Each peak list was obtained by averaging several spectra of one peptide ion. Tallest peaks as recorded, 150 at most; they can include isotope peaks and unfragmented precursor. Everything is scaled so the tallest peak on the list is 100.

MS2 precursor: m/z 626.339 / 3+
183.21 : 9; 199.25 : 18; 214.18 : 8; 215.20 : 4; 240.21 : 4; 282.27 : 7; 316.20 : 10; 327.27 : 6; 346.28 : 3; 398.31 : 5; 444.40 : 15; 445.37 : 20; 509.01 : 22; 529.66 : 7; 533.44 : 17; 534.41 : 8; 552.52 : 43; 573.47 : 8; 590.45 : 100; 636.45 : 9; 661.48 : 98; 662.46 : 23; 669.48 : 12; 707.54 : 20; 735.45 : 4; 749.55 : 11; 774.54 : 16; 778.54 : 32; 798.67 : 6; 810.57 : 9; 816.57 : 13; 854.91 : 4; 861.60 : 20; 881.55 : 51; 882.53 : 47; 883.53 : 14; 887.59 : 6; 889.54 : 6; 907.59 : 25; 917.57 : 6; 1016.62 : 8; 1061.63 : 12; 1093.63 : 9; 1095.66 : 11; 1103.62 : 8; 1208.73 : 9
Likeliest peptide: APILHHFAESLAGASSIR (99%)
Mods: none
Molecular formula: C84H133N25O24
Theoretical neutral mass: 1875.9955 Da
Matched intensity: 58%
Bond coverage: 9 of 17
Assignments: y6+ 590.45, y7+ 661.48, b10++ 552.52, y7+ M+1 662.46, b9++ 509.01, y9+ 861.60, y4-NH3+ 445.37, y5+ 533.44, y8+ 774.54, y4-H2O+ or b8++ 444.40, b7+ 816.57, y11+ 1061.63, b6+ 669.48, y12+ 1208.73, y6-NH3+ 573.47, b10+ 1103.62, b9+ 1016.62, y5+ M+1 534.41, b3+ 282.27, b8+ 887.59

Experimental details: Organism(s): Zea mays. Spectra were acquired by HCD fragmentation. The fragment scans are low resolution (about ±0.5 m/z).